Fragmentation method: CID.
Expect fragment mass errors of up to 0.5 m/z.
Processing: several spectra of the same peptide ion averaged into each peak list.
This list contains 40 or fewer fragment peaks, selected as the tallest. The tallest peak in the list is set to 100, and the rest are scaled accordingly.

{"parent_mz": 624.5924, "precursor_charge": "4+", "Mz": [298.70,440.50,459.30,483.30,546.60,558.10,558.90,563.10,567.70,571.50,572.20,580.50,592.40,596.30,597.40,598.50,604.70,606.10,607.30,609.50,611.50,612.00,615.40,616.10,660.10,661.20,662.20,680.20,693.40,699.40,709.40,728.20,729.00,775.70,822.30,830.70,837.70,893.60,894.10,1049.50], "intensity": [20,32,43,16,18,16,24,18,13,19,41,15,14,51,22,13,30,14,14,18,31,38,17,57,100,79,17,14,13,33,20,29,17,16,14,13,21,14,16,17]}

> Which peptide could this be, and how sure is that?
Q(-17.03)TTSNLGHLNKPSIQALIHGLNR, almost certain, 99%

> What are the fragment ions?
y4 (459.30) | y5 (596.30) | y5(2+) (298.70) | y6 (709.40) | y8 (893.60) | y11(2+) (611.50) | y12(2+) (660.10) | y12(3+) (440.50) | y13(3+) (483.30) | y16(3+) (604.70) | y19(3+) (699.40) | y20(3+) (728.20) | b10 (1049.50) | b17(2+) (894.10) | b11-H2O(2+) (580.50) | y15(3+) or b16(3+) (558.90) | b8 or y7 (822.30) | y15(2+) or b16(2+) (837.70) | y5 isotope (597.40)